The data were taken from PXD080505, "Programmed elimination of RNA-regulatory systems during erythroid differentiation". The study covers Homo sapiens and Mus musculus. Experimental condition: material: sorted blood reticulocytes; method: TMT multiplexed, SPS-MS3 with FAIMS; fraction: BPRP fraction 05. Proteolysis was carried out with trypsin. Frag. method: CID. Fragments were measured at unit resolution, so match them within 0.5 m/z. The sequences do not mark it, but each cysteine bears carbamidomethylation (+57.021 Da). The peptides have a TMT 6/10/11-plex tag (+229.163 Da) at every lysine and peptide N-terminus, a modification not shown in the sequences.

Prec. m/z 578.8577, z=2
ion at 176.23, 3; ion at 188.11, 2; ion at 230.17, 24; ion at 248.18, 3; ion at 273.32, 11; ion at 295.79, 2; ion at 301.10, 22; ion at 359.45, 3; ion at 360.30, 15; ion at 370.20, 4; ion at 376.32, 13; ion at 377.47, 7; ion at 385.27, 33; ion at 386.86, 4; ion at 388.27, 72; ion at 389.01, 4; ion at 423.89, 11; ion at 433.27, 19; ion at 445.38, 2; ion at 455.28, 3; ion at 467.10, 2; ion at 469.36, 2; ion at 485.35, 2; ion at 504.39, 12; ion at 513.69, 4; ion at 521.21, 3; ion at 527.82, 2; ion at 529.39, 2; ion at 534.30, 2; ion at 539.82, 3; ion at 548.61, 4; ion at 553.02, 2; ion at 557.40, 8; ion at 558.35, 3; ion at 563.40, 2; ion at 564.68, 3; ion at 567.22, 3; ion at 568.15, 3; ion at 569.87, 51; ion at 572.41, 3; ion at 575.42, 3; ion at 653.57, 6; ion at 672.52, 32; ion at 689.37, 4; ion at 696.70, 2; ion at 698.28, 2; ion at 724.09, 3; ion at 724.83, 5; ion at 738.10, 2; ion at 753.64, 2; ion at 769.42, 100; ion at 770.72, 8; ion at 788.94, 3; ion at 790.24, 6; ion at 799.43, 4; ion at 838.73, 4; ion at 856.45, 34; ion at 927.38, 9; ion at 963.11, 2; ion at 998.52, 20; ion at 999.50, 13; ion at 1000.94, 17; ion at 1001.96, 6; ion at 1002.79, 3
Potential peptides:
#1 ASPPAAGK, confident, 99%
Modified residues: only the fixed ones
Formula: C46[13C]8H91N11[15N]2O14
Error: -0.8 ppm
Matched intensity: 66%
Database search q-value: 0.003
From protein: La-related protein 4B (Larp4b, Q6A0A2)
Species: Mus musculus
Neutral mass: 1155.701 Da
Peaks accounted for:
ion at 176.23, 3 unknown; ion at 188.11, 2 unknown; ion at 230.17, 24 unknown; ion at 248.18, 3 unknown; ion at 273.32, 11 a1+; ion at 295.79, 2 unknown; ion at 301.10, 22 b1+; ion at 359.45, 3 unknown; ion at 360.30, 15 a2+; ion at 370.20, 4 b2-H2O+; ion at 376.32, 13 y1+; ion at 377.47, 7 unknown; ion at 385.27, 33 y6++; ion at 386.86, 4 unknown; ion at 388.27, 72 b2+; ion at 389.01, 4 unknown; ion at 423.89, 11 unknown; ion at 433.27, 19 y2+; ion at 445.38, 2 unknown; ion at 455.28, 3 unknown; ion at 467.10, 2 unknown; ion at 469.36, 2 unknown; ion at 485.35, 2 b3+; ion at 504.39, 12 y3+; ion at 513.69, 4 unknown; ion at 521.21, 3 unknown; ion at 527.82, 2 unknown; ion at 529.39, 2 unknown; ion at 534.30, 2 unknown; ion at 539.82, 3 unknown; ion at 548.61, 4 unknown; ion at 553.02, 2 unknown; ion at 557.40, 8 y4-H2O+; ion at 558.35, 3 unknown; ion at 563.40, 2 unknown; ion at 564.68, 3 unknown; ion at 567.22, 3 unknown; ion at 568.15, 3 unknown; ion at 569.87, 51 p-H2O++; ion at 572.41, 3 unknown; ion at 575.42, 3 y4+; ion at 653.57, 6 b5+; ion at 672.52, 32 y5+; ion at 689.37, 4 unknown; ion at 696.70, 2 unknown; ion at 698.28, 2 unknown; ion at 724.09, 3 unknown; ion at 724.83, 5 unknown; ion at 738.10, 2 unknown; ion at 753.64, 2 unknown; ion at 769.42, 100 y6+; ion at 770.72, 8 unknown; ion at 788.94, 3 unknown; ion at 790.24, 6 unknown; ion at 799.43, 4 unknown; ion at 838.73, 4 unknown; ion at 856.45, 34 y7+; ion at 927.38, 9 unknown; ion at 963.11, 2 unknown; ion at 998.52, 20 unknown; ion at 999.50, 13 unknown; ion at 1000.94, 17 unknown; ion at 1001.96, 6 unknown; ion at 1002.79, 3 unknown